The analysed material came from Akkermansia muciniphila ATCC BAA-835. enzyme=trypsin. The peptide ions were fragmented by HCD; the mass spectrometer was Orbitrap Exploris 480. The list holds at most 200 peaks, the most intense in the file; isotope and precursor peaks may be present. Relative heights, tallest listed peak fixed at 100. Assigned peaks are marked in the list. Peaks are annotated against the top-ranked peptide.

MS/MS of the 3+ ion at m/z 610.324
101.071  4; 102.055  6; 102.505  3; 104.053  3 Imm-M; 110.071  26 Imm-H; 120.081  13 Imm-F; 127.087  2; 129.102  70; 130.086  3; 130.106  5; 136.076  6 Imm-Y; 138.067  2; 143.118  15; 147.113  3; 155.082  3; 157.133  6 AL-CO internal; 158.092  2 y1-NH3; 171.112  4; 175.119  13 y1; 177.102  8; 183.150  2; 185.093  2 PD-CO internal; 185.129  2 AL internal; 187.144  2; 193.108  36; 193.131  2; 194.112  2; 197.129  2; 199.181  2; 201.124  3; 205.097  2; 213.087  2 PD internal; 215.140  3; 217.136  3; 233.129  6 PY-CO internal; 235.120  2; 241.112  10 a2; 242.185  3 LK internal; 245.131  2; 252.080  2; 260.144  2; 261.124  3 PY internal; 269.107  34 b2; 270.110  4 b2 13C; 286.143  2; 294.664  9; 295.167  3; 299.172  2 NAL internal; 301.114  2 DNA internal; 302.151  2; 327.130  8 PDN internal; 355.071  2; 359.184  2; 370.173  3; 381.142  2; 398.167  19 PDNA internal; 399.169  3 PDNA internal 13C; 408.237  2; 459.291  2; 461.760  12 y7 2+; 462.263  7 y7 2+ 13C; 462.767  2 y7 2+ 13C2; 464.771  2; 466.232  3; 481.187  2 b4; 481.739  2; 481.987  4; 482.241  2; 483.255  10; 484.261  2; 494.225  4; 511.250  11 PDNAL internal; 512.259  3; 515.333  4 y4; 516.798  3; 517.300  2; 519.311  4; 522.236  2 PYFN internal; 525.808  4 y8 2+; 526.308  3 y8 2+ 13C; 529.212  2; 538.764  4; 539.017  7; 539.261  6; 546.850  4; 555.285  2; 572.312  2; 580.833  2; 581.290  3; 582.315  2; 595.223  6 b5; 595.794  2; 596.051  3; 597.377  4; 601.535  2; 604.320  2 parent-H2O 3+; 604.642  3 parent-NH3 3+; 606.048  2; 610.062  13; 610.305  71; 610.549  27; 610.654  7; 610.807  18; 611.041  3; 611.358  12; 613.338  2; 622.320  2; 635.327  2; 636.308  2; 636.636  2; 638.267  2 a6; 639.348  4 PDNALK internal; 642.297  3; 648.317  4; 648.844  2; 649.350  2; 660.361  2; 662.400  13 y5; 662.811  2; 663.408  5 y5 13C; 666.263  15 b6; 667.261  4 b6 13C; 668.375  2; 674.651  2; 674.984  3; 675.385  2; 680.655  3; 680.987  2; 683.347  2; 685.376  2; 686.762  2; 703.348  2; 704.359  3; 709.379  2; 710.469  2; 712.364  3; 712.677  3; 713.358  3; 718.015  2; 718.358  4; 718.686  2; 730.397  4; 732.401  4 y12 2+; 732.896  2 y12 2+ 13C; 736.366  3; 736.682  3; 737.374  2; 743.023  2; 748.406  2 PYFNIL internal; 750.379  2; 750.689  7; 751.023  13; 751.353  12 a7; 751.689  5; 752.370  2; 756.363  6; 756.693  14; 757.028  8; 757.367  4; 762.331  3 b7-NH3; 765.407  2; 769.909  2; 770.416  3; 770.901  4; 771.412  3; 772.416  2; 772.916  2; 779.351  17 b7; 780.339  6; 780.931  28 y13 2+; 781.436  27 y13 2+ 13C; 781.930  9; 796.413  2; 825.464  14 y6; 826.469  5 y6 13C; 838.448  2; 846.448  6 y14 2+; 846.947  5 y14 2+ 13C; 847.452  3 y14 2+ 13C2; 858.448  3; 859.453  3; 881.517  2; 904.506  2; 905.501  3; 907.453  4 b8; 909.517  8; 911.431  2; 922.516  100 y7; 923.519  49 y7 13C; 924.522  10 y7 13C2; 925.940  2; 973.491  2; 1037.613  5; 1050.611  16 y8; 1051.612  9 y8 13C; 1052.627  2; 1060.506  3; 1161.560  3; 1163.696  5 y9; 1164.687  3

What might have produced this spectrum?
HMPDNALKPYFNILR
P(correct): 99%